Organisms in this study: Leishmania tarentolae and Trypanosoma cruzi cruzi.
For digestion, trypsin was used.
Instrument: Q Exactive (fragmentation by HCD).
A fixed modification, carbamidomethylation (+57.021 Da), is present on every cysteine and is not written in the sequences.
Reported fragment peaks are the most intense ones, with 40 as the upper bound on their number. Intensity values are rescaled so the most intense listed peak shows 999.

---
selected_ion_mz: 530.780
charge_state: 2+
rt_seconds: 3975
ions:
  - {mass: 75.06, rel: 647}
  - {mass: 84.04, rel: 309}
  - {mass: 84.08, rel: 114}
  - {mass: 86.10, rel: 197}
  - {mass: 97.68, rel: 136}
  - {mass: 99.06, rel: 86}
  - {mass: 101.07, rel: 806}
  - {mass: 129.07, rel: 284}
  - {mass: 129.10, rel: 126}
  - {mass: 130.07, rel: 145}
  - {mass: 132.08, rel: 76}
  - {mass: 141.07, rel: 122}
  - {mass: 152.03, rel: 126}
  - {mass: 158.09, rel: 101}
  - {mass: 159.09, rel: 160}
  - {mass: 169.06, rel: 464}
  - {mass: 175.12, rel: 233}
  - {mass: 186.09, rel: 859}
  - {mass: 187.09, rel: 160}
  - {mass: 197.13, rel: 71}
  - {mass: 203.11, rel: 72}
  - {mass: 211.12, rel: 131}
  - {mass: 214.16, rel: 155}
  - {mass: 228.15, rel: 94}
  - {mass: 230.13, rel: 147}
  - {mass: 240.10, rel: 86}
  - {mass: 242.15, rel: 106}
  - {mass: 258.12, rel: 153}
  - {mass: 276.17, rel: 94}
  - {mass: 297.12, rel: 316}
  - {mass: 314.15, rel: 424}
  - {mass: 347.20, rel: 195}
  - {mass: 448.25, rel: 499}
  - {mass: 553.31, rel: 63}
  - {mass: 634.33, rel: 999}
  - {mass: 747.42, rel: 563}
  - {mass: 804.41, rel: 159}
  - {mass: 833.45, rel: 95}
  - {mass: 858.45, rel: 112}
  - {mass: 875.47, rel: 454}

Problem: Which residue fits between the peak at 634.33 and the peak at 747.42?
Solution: The spacing of 113.09 matches leucine or isoleucine (L/I), whose residue mass is 113.08.

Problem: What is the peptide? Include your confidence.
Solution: GQQLWTATR, 0.99

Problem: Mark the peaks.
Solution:
84.04: Q-NH3 immonium
86.10: L/I immonium
101.07: Q immonium
158.09: a2
159.09: W immonium
169.06: b2-NH3
175.12: y1
186.09: b2
214.16: int(QL-CO)
242.15: int(QL)
276.17: y2
297.12: b3-NH3
314.15: b3
347.20: y3
448.25: y4
634.33: y5
747.42: y6
858.45: y7-NH3
875.47: y7

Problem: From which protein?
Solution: tRNA/rRNA methyltransferase SpoU type domain-containing protein (LtaPh_2418100, A0A640KIY7, Leishmania tarentolae), residues 128 to 136.